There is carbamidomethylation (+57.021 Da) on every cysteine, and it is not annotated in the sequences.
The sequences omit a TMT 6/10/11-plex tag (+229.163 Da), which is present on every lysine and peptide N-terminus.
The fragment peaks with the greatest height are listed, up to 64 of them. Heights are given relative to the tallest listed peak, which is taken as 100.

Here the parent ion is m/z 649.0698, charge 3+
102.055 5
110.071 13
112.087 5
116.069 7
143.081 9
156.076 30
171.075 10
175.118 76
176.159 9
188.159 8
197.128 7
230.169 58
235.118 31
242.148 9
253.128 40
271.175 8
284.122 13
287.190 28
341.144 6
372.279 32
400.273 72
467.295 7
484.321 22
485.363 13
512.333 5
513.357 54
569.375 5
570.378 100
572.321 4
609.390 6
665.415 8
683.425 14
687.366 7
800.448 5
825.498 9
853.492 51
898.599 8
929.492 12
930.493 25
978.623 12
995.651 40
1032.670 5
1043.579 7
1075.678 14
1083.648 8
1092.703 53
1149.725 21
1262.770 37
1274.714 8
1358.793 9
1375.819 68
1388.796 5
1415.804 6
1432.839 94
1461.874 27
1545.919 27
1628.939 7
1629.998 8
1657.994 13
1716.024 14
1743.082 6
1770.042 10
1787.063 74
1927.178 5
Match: GLIGP(ox)P(ox)GPPGKPVIR
Conf.: high, 90%
Modifications: oxidation on P5 and oxidation on P6
Formula: C84[13C]8H155N21[15N]2O22
Intensity explained: 74%
Backbone bonds with an ion: 12 of 14
Taxon: Nematostella vectensis
Precursor neutral mass: 1944.188 Da
Order not fixed by the main ion series: G10-K11, P12-V13
Peak identities: b4 (570.378); y12 (1432.839); y1 (175.118); b2 (400.273); y11 (1375.819); tag ion (230.169); b3 (513.357); y8 (1092.703); b7 (853.492); y7 (995.651); y10 (1262.770); a2 (372.279); b1 (287.190); b11 (1461.874); y13 (1545.919); y4 (484.321); y9 (1149.725); b5 (683.425); y8-NH3 (1075.678); b13 (1657.994); internal-GP(ox)P(ox) (284.122); a3 (485.363); y7-NH3 (978.623); internal-GP(ox) (171.075); a7 (825.498); y11-NH3 (1358.793); internal-GP(ox)-CO (143.081); y6 (898.599); a13 (1629.998); b5-H2O (665.415); y2-NH3 (271.175); y4-NH3 (467.295); internal-PV (197.128); y12-NH3 (1415.804); internal-GP(ox)P(ox)G (341.144); internal-PPGK (609.390); imm(R-NH3) (112.087); internal-PGK (512.333)

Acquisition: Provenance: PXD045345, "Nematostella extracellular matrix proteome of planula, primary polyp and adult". The sample analysed here came from Nematostella vectensis. Conditions of this sample: material: decellularized mesoglea (extracellular matrix). Cleaved with trypsin. Mass spectrometer: Q Exactive.